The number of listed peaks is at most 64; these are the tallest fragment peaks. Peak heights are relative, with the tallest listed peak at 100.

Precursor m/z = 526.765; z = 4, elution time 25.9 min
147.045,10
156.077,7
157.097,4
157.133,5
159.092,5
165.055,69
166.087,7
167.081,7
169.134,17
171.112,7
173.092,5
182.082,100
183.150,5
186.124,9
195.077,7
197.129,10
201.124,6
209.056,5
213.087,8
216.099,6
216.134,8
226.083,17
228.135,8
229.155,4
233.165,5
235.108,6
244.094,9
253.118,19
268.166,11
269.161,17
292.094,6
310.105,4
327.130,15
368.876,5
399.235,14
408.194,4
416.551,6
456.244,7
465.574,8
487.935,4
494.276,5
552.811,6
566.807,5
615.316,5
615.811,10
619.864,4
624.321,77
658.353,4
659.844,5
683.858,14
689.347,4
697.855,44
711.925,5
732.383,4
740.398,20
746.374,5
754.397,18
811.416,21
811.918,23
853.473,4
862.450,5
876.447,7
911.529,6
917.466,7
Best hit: RIEMRKGNFDFINETAY
Probability correct: 99%
Monoisotopic mass: 2103.0208 Da
Explained intensity: 54%
Bond coverage: 8 of 16
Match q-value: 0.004
Specificity: one end was not made by the enzyme
Order not fixed by the main ion series: R1-E3, M4-F9, E14-T15
What each peak is:
y1 182.08
y2 253.12
b3 399.24
b9++ 566.81
b10++ 624.32
b10+++ 416.55
b11++ 697.86
b11+++ 465.57
b12++ 754.40
b13++ 811.42
y2-H2O 235.11
b10-H2O++ 615.32
b10-NH3++ 615.81
b11-NH3++ 689.35
b15-H2O++ 917.47
internal TA 173.09
internal KG 186.12
internal NE-CO 216.10
internal NE-H2O 226.08
internal IN 228.14
internal NE 244.09
b13++ isotope 811.92

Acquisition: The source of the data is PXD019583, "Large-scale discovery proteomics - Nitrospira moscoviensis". Sampled organism(s): Nitrospira moscoviensis. Conditions of this sample: strain: M-1; genome: NZ_CP011801.1; material: cells; medium: NOB mineral salts medium with nitrite; setting: membrane bioreactor, steady state; extract: membrane protein fraction (DDM solubilised). Enzymatic digestion was performed using chymotrypsin. Note that the instrument was Q Exactive.